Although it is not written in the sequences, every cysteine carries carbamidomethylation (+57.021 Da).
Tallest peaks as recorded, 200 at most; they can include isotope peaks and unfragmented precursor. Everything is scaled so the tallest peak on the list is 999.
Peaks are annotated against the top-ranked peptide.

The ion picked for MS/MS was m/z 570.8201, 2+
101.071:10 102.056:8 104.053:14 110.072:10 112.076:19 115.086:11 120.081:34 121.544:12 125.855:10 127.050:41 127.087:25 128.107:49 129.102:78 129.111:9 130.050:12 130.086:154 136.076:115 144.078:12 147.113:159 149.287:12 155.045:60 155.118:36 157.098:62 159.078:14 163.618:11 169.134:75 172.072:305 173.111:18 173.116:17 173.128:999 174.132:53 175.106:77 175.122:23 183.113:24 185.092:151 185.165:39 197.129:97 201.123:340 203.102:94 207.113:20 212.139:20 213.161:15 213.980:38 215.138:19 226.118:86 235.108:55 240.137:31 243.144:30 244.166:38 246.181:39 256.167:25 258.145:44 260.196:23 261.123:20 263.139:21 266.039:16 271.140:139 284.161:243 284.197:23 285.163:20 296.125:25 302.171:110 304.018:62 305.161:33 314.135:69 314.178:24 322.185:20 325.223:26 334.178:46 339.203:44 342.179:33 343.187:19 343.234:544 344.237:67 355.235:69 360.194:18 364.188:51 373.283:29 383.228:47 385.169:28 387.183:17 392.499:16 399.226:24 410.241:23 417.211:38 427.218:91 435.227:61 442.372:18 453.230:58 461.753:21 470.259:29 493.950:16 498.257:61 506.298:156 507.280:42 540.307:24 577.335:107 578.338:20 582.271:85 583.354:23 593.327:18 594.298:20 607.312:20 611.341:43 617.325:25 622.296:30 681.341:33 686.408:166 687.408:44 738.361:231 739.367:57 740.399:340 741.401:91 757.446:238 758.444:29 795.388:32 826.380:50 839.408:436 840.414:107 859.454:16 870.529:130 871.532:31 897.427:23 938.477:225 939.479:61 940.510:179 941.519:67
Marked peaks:
  129.102 y1-H2O
  130.086 y1-NH3
  136.076 immonium Y
  147.113 y1
  169.134 internal PV-CO
  173.128 a2
  174.132 a2+i
  183.113 b2-H2O
  197.129 internal PV
  201.123 b2
  207.113 internal YA-CO
  215.138 internal LT
  235.108 internal YA
  246.181 y2
  261.123 internal YP
  263.139 internal VY
  284.161 b3-H2O
  285.163 b3-H2O+i
  302.171 b3
  325.223 y3-H2O
  334.178 internal VYA
  343.234 y3
  344.237 y3+i
  360.194 internal YPV
  364.188 internal TVY
  383.228 b4-H2O
  435.227 internal TVYA
  461.753 y8-H2O^2
  506.298 y4
  577.335 y5
  578.338 y5+i
  617.325 b6-H2O
  740.399 y6
  741.401 y6+i
  940.510 y8
  941.519 y8+i
Suggested sequence: SLTVYAYPVK
Match confidence: secure, 99%
PTMs: none
Molecular formula: C55H85N11O15
Calculated mass: 1139.6227 Da
Precursor error: +2.6 ppm
Backbone bonds with an ion: 8 of 9
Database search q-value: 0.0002
Species: Helicobacter cinaedi
Precursor neutral mass: 1139.626 Da
Probably mixed in: GNVIAPSEIIK, charge 2, m/z 570.84; its peaks: b2 172.072, y2 260.196, b3 271.140, y3 373.283, y6 686.408, y7 757.446, y8 870.529

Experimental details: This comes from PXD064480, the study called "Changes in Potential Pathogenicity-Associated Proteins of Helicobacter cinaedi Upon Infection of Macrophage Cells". Origin (species): Helicobacter cinaedi CCUG 18818 = ATCC BAA-847. Bacterial cells lysed in SDS/urea, reduced with DTT, alkylated with iodoacetamide, trypsin digested, StageTip desalted; nanoLC on 50 cm C18 column, Q Exactive HF-X DDA top-15 HCD; Mascot and X! Tandem search. Sample details: strain: ATCC BAA-847. The enzyme used for digestion was trypsin.